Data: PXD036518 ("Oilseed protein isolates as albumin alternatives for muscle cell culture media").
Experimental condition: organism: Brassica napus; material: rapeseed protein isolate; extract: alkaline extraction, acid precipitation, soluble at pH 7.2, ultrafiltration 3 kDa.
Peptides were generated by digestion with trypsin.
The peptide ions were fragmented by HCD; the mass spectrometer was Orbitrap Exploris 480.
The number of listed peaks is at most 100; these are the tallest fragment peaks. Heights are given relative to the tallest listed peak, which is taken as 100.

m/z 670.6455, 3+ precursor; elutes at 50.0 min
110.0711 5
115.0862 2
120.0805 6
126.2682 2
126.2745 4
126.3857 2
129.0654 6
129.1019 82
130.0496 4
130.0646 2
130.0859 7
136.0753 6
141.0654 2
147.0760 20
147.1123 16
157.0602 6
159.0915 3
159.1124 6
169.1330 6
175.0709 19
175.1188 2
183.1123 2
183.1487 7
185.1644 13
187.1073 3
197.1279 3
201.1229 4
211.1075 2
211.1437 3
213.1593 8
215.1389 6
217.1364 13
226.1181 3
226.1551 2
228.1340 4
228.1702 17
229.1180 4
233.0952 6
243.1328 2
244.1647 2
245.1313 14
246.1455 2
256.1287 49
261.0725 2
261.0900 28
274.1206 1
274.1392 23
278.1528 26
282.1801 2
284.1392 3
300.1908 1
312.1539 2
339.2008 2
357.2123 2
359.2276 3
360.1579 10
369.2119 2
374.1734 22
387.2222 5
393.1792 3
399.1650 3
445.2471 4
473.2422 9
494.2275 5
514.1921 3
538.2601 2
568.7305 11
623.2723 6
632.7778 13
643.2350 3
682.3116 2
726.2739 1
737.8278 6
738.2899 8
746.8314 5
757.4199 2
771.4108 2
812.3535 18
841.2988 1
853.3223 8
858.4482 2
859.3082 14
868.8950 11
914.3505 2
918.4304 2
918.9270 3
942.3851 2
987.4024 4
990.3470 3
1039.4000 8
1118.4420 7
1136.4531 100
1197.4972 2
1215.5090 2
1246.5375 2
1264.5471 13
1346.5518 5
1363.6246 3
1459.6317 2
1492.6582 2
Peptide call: SSVLMEVKPWDDETDMK, secure, 99%
Modifications: none; Formula: C86H136N20O31S2; Calculated mass: 2008.9122 Da; Precursor error: +1.2 ppm; Explained intensity: 83%; Precursor neutral mass: 2008.915 Da; Residues whose order the peaks leave open: none
Marked peaks:
ion	m/z
y1	147.1123
y2	278.1528
y3	393.1792
y4	494.2275
y5	623.2723
y6	738.2899
y7	853.3223
y8	1039.4000
y9	1136.4531
y9^2	568.7305
y10	1264.5471
y10^2	632.7778
y11	1363.6246
y11^2	682.3116
y12	1492.6582
y12^2	746.8314
y13^2	812.3535
y14^2	868.8950
y15^2	918.4304
b2	175.0709
b3	274.1392
b4	387.2222
y1-18	129.1019
y1-17	130.0859
y9-18	1118.4420
y10-18	1246.5375
y12-18^2	737.8278
b2-18	157.0602
b3-18	256.1287
b4-18	369.2119
a2	147.0760
a3	246.1455
a4	359.2276
internal SV-28	159.1124
internal VL-28	185.1644
internal SV	187.1073
internal EV-28	201.1229
internal EV-18	211.1075
internal VL	213.1593
internal LM-28	217.1364
internal KP	226.1551
internal VK	228.1702
internal EV	229.1180
internal ME-28	233.0952
internal LM	245.1313
internal ME	261.0900
internal SVL-18	282.1801
internal PW	284.1392
internal SVL	300.1908
internal EVK-18	339.2008
internal EVK	357.2123
internal MEV	360.1579
internal LME	374.1734
internal PWD	399.1650
internal VLME	473.2422
internal PWDD	514.1921
internal PWDDE	643.2350
W immonium	159.0915
y15^2 13C	918.9270